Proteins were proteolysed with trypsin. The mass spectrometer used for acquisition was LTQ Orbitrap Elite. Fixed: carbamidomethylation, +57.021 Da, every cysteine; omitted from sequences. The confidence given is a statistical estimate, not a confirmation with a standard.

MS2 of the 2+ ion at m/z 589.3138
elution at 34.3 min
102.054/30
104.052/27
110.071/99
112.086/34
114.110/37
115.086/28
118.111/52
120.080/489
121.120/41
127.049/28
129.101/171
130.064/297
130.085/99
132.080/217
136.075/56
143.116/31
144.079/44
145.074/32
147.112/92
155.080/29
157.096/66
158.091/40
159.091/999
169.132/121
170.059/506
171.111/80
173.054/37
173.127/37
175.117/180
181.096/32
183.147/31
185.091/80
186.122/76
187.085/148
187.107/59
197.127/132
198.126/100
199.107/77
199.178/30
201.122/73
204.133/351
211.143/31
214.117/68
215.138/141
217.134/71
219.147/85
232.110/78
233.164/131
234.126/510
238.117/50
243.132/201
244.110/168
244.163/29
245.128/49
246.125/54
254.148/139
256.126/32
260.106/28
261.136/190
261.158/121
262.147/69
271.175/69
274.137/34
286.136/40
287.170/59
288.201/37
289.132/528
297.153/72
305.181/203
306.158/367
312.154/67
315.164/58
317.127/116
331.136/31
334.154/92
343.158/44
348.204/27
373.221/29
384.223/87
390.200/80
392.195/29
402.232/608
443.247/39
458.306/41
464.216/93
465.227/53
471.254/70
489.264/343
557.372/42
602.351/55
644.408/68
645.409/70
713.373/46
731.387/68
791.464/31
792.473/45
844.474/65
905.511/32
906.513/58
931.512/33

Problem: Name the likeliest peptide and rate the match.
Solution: WFLEISPTGK
Confidence in the match: 99%

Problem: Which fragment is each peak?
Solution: 147.112 [y1]; 204.133 [y2]; 305.181 [y3]; 402.232 [y4]; 489.264 [y5]; 602.351 [y6]; 731.387 [y7]; 844.474 [y8]; 334.154 [b2]; 129.101 [y1-H2O]; 130.085 [y1-NH3]; 186.122 [y2-H2O]; 187.107 [y2-NH3]; 287.170 [y3-H2O]; 384.223 [y4-H2O]; 471.254 [y5-H2O]; 713.373 [y7-H2O]; 306.158 [a2]; 238.117 [internal PTG-H2O]; 256.126 [internal PTG]; 286.136 [internal SPT]; 343.158 [internal SPTG]; 390.200 [internal FLE]; 443.247 [internal LEIS]; 102.054 [imm. E]; 120.080 [imm. F]; 159.091 [imm. W]